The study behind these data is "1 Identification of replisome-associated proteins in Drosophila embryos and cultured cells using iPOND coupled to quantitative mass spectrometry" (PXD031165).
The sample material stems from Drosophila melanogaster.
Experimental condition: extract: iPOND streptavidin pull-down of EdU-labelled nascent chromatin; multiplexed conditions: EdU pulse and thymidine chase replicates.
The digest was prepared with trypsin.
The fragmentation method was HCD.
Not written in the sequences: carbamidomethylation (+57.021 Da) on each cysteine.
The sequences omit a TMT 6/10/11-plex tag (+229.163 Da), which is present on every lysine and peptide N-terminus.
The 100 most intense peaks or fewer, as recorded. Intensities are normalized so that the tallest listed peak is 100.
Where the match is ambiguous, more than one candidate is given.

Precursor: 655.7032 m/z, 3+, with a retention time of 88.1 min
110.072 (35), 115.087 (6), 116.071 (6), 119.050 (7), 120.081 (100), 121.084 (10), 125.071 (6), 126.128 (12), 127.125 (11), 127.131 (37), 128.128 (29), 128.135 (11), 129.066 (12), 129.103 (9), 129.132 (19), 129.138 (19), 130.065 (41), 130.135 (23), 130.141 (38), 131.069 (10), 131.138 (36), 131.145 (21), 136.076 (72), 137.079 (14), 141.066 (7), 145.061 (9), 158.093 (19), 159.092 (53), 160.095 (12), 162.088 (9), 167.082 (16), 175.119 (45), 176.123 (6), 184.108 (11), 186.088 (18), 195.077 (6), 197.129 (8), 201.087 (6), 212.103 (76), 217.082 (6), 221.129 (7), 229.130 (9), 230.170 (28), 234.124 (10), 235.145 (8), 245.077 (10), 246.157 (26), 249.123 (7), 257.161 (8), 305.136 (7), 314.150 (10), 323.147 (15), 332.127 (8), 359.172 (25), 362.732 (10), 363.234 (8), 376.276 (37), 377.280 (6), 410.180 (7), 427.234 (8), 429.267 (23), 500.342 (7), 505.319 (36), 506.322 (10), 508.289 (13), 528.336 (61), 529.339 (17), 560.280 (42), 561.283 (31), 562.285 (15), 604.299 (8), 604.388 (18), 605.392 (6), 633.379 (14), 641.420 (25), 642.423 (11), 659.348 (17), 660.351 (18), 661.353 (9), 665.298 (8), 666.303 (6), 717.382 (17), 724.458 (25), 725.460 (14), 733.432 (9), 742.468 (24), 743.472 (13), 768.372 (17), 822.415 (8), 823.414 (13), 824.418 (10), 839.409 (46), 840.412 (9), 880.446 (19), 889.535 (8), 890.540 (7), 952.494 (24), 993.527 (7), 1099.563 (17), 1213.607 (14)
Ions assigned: 120.081 imm(F) | 121.084 imm(F) M+1 | 126.128 tag reporter | 127.125 tag reporter | 127.131 tag reporter | 128.128 tag reporter | 128.135 tag reporter | 129.132 tag reporter | 129.138 tag reporter | 130.135 tag reporter | 130.141 tag reporter | 131.138 tag reporter | 131.145 tag reporter | 230.170 whole tag | 376.276 y1 | 377.280 y1 M+1 | 429.267 b3 | 500.342 a4 | 505.319 y2 | 506.322 y2 M+1 | 528.336 b4 | 529.339 b4 M+1 | 604.388 y3 | 605.392 y3 M+1 | 641.420 b5 | 642.423 b5 M+1 | 724.458 b6-H2O | 725.460 b6-H2O M+1 | 733.432 y4 | 742.468 b6 | 743.472 b6 M+1 | 889.535 b7 | 890.540 b7 M+1
ID: GAAVITFVDEEVEK
Confidence in the match: 0.99
Elemental formula: C83[13C]8H147N17[15N]2O28
Theoretical neutral mass: 1964.0872 Da
Cleavages seen: 9 of 13
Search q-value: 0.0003
From protein: GM14617p (Mccc1, Q9V9T5)
Species: Drosophila melanogaster
Stretches of unproven order: G1-A3, V8-E10